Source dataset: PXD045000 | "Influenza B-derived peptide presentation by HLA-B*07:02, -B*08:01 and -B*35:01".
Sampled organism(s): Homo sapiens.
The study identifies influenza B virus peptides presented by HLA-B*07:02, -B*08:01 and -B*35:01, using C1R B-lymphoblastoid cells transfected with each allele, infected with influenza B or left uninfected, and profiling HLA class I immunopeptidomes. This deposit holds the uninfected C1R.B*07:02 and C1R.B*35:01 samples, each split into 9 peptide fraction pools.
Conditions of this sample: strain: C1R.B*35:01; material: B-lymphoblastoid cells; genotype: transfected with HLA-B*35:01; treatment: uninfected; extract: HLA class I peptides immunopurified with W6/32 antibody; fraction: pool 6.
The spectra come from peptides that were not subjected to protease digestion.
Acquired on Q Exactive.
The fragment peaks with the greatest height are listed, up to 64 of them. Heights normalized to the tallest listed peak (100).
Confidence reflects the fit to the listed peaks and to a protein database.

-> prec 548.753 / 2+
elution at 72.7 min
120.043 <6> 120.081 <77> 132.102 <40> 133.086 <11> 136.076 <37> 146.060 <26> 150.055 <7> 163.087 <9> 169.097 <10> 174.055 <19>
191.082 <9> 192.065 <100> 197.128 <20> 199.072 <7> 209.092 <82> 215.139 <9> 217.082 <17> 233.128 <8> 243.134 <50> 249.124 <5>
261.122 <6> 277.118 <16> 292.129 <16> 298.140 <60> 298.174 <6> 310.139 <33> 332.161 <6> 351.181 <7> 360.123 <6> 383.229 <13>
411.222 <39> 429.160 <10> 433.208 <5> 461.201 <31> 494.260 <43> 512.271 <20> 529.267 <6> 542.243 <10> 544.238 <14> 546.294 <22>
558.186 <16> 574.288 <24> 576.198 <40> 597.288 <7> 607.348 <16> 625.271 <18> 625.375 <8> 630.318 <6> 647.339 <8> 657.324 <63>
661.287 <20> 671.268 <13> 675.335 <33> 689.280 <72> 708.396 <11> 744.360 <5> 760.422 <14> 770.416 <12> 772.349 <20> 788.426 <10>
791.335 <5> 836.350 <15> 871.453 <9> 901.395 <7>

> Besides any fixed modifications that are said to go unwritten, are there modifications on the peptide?
Yes. Present: oxidation on M1.

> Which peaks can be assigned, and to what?
y1 +L	132.102
b3 +M(ox)PD	360.123
b5 +SE	576.198
b6 +L	689.280
b7 +F	836.350
y2-H2O	243.134
b5-H2O	558.186
b6-H2O	671.268
b7-CH4SO	772.349
b8-CH4SO	901.395
a6	661.287
internal PDSE	429.160
internal PDSEL	542.243
Imm-F	120.081

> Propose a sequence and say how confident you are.
M(ox)PDSELFEL
ID confidence: confident

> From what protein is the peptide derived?
DNA polymerase epsilon catalytic subunit A (POLE, Q07864), residues 1024 to 1032.

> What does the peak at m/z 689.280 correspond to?
m/z: 689.280 | Ion: b6 | Description: the first 6 residues (MPDSEL), charge 1+

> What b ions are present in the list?
b3, b5, b6 and b7.